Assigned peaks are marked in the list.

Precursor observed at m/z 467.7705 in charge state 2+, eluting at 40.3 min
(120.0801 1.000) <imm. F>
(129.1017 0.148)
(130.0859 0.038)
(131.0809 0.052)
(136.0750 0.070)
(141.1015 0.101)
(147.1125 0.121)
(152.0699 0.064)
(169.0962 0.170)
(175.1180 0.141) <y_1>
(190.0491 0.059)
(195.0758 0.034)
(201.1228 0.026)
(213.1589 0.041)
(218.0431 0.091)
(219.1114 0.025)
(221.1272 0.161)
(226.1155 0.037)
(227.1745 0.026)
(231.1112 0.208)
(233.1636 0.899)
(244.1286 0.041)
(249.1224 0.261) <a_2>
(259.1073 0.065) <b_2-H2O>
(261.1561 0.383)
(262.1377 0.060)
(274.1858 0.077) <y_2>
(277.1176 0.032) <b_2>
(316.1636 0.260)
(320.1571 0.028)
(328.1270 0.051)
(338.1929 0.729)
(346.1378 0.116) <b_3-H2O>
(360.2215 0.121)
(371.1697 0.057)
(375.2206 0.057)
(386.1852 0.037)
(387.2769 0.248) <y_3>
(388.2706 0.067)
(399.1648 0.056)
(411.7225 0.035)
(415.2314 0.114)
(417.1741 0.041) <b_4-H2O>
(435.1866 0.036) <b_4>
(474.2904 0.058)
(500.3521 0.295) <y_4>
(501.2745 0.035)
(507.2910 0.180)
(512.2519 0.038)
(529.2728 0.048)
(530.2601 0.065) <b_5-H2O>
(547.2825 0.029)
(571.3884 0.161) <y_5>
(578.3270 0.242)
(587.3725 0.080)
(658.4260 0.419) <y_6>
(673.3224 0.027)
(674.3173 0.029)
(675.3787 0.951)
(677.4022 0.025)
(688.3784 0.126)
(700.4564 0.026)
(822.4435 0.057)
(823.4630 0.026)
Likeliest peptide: EFSAILVR
Probability: 99%
PTMs: none
Calculated monoisotopic mass: 933.5284 Da
Precursor error: -2.1 ppm
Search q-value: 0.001
Taxon: Caenorhabditis elegans
Measured neutral mass: 933.526 Da

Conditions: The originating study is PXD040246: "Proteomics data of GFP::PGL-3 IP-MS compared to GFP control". Sample: Caenorhabditis elegans. Recorded for this sample: material: embryos; treatment: heat stress (26 °C); extract: GFP-Trap immunoprecipitation. Digestion protease: trypsin. The mass spectrometer used was Orbitrap Exploris 480, with HCD as the fragmentation method.